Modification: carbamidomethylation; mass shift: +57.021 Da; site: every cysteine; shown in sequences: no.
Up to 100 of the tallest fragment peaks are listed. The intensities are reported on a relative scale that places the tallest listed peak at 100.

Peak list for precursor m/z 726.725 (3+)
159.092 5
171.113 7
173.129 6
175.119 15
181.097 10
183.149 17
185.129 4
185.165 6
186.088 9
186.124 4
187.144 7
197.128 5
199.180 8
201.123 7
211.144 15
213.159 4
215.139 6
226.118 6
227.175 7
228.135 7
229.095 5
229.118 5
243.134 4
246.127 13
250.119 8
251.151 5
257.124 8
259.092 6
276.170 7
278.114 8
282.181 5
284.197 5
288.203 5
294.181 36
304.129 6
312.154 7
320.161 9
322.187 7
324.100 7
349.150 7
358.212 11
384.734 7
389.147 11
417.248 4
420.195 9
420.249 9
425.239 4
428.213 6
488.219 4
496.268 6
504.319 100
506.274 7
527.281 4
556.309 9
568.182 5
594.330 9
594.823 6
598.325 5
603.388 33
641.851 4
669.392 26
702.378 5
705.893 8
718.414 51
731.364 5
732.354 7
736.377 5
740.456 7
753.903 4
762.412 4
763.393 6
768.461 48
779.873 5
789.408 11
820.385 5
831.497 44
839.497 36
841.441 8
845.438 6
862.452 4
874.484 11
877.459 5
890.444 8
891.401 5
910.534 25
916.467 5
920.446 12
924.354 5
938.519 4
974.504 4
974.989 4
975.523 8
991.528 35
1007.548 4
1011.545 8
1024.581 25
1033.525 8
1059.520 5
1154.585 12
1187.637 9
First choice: KLNAELVAANYCIDVPIFK (0.99)
Modifications: only the fixed ones
Formula: C100H160N24O28S
Theoretical neutral mass: 2177.1555 Da
Protein: K Homology domain-containing protein (NEMVEDRAFT_v1g211503, A7SFJ6)
Taxon: Nematostella vectensis
Neutral mass: 2177.153 Da
Residues whose order the peaks leave open: K1-E5, P16-I17, F18-K19
Identified fragments: y2+ +FK at 294.181, y4+ +PI at 504.319, y5+ +V at 603.388, y6+ +D at 718.414, y7+ +I at 831.497, y8+ +C at 991.528, y8++ at 496.268, y9+ +Y at 1154.585, b5+ at 556.309, b6+ +L at 669.392, b7+ +V at 768.461, b7++ at 384.734, b8+ +A at 839.497, b8++ at 420.249, b9+ +A at 910.534, b10+ +N at 1024.581, b11+ +Y at 1187.637, b11++ at 594.330, y2-H2O+ at 276.170, y8-NH3+ at 974.504, b10-NH3+ at 1007.548, b16-H2O++ at 877.459, VA internal at 171.113, PI-CO internal at 183.149, LV-CO internal at 185.165, NA internal at 186.088, VP internal at 197.128, ID-CO internal at 201.123, PI internal at 211.144, LV internal at 213.159, EL-CO internal at 215.139, LN internal at 228.135, ID internal at 229.118, EL internal at 243.134, NY-CO internal at 250.119, AAN internal at 257.124, NY internal at 278.114, LVA internal at 284.197, DVP internal at 312.154, YC internal at 324.100, ANY internal at 349.150, PIF internal at 358.212, CID internal at 389.147, IDVP internal at 425.239, LNAE internal at 428.213, CIDV internal at 488.219

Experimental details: This one is from Nematostella vectensis. Digestion was done with trypsin. Instrument used: Q Exactive. Fragmentation used: HCD.